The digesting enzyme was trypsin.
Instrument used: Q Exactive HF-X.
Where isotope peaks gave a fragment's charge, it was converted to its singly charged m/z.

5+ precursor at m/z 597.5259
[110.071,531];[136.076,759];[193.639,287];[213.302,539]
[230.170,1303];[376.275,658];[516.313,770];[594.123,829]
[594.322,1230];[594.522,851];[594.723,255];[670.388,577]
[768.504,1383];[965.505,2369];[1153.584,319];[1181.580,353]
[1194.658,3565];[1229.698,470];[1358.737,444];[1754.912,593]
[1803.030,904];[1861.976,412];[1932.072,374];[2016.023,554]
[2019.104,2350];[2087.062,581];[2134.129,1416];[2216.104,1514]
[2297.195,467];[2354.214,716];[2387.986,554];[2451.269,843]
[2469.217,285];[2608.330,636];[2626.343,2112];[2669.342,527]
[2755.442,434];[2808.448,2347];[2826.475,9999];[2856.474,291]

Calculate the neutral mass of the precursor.
2982.593 Da, obtained as 5 × (m/z − 1.00728).

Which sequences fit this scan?
[+229.1629]-RFPGYDSESK[+229.1629]EFNAEVHRK[+229.1629], secure

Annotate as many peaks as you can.
110.07  imm(H)
136.08  imm(Y)
193.64  b1^2+
230.17  cleaved tag
376.28  y1
516.31  b2-NH3
594.12  precursor-NH3^5+
594.32  precursor-NH3^5+ M+1
594.52  precursor-NH3^5+ M+2
594.72  precursor-NH3^5+ M+3
670.39  b4-NH3
768.50  y4
965.51  b6
1153.58  a8
1181.58  b8
1229.70  y8
1358.74  y9
1754.91  b11
1803.03  y11
1932.07  y12
2016.02  b13
2019.10  y13
2087.06  b14
2134.13  y14
2216.10  b15
2297.20  y15
2354.21  y16
2451.27  y17
2608.33  b18